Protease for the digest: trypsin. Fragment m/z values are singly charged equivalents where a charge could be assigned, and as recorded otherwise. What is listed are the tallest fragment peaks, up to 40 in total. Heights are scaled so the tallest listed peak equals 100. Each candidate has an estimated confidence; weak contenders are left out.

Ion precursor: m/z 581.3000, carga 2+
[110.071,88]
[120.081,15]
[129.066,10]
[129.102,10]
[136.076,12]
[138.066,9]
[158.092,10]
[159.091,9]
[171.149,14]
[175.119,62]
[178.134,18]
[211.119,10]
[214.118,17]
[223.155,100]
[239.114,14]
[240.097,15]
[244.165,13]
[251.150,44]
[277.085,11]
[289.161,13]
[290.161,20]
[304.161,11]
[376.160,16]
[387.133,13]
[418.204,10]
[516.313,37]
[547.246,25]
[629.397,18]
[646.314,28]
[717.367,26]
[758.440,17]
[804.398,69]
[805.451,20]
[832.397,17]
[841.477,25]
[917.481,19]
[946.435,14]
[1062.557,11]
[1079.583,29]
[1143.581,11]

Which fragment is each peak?
y1 +R	175.12
y2 +E	304.16
y4 +IV	516.31
y5 +I	629.40
y6 +E	758.44
y1-NH3	158.09
y7-CH4SO	841.48
b2-H2O	239.11
b2-NH3	240.10
b3-NH3	387.13
a3	376.16

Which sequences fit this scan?
#1 QQM(ox)EIIVER (secure)